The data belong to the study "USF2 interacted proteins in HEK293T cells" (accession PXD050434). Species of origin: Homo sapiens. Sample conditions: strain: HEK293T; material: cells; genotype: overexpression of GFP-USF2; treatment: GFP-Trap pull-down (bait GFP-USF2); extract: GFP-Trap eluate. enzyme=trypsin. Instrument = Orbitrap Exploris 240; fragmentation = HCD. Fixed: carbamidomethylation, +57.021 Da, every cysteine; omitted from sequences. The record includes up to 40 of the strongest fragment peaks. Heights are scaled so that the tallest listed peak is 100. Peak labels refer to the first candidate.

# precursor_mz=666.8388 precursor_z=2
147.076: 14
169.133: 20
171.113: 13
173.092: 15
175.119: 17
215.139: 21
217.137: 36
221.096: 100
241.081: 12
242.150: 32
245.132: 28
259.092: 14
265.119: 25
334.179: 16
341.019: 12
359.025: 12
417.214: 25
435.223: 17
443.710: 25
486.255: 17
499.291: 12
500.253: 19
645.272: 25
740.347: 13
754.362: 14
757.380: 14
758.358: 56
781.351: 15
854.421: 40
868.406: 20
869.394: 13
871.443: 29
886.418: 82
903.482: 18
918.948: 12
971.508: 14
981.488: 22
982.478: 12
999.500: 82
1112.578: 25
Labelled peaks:
  221.096 y2 +MA
  334.179 y3 +L
  242.150 b2 +IQ
  499.291 b4 +KE
  757.380 b6 +EE
  886.418 b7 +E
  443.710 b7^2
  999.500 b8 +I
  500.253 b8^2
  1112.578 b9 +L
  740.347 b6-17
  868.406 b7-18
  869.394 b7-17
  981.488 b8-18
  982.478 b8-17
  971.508 a8
  217.137 internal LM-28
  241.081 internal EE-18
  245.132 internal LM
  259.092 internal EE
Top candidate: IQKEEEEILMA
How sure: confident
Monoisotopic mass: 1331.6643 Da | Explained intensity: 59% | Backbone bonds with an ion: 6 of 10 | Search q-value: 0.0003 | From protein: Angiomotin (AMOT, Q4VCS5) | Location: 727-737 | Cleavage: one end was not made by the enzyme | Stretches of unproven order: I1-Q2, K3-E4, M10-A11